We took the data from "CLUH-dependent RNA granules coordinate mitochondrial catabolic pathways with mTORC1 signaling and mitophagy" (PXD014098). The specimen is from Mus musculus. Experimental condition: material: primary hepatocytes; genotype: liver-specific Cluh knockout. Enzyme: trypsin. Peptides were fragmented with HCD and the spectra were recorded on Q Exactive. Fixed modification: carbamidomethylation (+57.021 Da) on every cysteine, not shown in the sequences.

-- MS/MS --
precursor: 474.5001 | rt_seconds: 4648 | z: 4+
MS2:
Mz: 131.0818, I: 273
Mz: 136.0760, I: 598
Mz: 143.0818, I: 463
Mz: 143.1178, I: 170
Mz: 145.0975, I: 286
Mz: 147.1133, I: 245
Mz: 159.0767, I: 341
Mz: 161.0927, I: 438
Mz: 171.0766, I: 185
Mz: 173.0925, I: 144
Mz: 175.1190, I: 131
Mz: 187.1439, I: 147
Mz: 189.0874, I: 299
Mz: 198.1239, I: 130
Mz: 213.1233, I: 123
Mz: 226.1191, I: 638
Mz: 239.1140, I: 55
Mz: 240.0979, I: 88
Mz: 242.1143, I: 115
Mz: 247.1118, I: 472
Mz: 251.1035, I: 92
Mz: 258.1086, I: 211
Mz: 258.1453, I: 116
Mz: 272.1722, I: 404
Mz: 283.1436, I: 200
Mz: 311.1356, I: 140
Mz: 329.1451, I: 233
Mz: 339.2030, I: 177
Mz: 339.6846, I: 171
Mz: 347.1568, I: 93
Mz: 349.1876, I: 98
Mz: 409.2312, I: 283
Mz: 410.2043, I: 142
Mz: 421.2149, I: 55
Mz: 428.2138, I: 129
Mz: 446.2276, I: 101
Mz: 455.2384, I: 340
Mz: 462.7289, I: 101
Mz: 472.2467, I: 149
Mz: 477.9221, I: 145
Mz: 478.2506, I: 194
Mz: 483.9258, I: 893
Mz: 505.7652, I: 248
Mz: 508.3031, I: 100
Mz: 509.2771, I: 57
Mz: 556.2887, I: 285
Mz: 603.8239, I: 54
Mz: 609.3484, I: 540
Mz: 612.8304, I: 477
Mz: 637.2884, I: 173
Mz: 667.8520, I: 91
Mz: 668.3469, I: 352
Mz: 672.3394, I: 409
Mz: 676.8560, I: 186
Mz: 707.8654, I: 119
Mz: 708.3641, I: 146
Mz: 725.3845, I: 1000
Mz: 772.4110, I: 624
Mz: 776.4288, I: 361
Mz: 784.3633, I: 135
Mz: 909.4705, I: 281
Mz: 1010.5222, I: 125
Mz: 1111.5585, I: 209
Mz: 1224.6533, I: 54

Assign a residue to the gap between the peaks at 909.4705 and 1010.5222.
gap=101.0517; residue=threonine (T); residue mass=101.0477

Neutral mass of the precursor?
With 1.00728 as the proton mass, (m/z − 1.00728) × 4 = 1893.971 Da.

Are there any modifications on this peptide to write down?
No, there is none to report.

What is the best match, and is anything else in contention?
STSAVPQITTHYTVHPR
Estimated confidence: 99%
Next best: nothing close

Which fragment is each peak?
y1 +R = 175.1190, y2 +P = 272.1722, y3 +H = 409.2312, y4 +V = 508.3031, y5 +T = 609.3484, y6 +Y = 772.4110, y6(3+) = 258.1453, y7 +H = 909.4705, y7(2+) = 455.2384, y8 +T = 1010.5222, y8(2+) = 505.7652, y9 +T = 1111.5585, y9(2+) = 556.2887, y10 +I = 1224.6533, y10(2+) = 612.8304, y11(2+) +Q = 676.8560, y12(2+) +P = 725.3845, y12(3+) = 483.9258, b2 +ST = 189.0874, b4 +SA = 347.1568, b5 +V = 446.2276, y10-H2O(2+) = 603.8239, y11-H2O(2+) = 667.8520, y11-NH3(2+) = 668.3469, b2-H2O = 171.0766, b3-H2O = 258.1086, b4-H2O = 329.1451, b5-H2O = 428.2138, a2 = 161.0927, int SA-CO = 131.0818, int SA = 159.0767, int PQ-CO = 198.1239, int PQ = 226.1191, int TH = 239.1140, int PQI = 339.2030, immonium Y = 136.0760

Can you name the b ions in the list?
b2, b4 and b5.